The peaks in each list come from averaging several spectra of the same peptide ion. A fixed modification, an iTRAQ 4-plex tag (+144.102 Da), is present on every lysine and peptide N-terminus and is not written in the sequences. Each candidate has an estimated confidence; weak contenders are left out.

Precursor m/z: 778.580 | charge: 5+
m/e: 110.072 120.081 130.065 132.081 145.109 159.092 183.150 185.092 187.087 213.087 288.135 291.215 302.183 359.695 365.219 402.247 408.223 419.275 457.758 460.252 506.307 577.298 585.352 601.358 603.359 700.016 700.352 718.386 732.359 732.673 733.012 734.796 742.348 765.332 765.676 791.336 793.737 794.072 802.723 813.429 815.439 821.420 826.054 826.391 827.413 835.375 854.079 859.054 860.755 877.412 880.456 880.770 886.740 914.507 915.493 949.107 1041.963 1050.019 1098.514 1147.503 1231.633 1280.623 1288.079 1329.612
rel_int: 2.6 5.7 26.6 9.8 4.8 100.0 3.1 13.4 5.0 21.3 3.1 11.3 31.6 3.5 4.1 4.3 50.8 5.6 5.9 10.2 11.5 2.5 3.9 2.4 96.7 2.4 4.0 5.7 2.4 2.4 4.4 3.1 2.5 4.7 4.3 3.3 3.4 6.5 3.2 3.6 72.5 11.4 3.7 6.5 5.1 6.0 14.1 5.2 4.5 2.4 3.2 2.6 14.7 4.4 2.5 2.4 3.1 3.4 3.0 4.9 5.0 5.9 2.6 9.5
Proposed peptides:
* VTDS[+79.9663]GSS[+79.9663]EEKLYSLHPDPIATWLVPDPSQK [30%]
* VTDS[+79.9663]GS[+79.9663]SEEKLYSLHPDPIATWLVPDPSQK [30%]
* VTDSGS[+79.9663]S[+79.9663]EEKLYSLHPDPIATWLVPDPSQK [25%]
Localization is not certain.
From protein: Osteopontin (Spp1, P10923) | Position in protein: 21-50
What each peak is, assuming the first:
m/z 159.092: immonium W
m/z 603.359: y4
m/z 815.439: y6
m/z 408.223: y6^2
m/z 302.183: y4^2
m/z 213.087: int. PD
m/z 185.092: int. PS
m/z 506.307: y3
m/z 291.215: y1
m/z 460.252: b3
m/z 1329.612: b21-18^2
m/z 835.375: b19^3
m/z 457.758: y7^2
m/z 718.386: y5
m/z 419.275: y2
m/z 859.054: b20^3
m/z 1147.503: b17^2
m/z 145.109: whole tag
m/z 765.332: b17^3
m/z 914.507: y7
m/z 765.676: b17^3+i
m/z 402.247: y2-17
m/z 585.352: y4-18
m/z 359.695: y5^2
m/z 791.336: b11^2
m/z 288.135: int. TW
m/z 734.796: b10^2
m/z 1098.514: b17-98^2
m/z 110.072: immonium H
m/z 1288.079: b20^2
m/z 742.348: b11-98^2

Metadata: Sample organism: Mus musculus. Fragmentation type: HCD.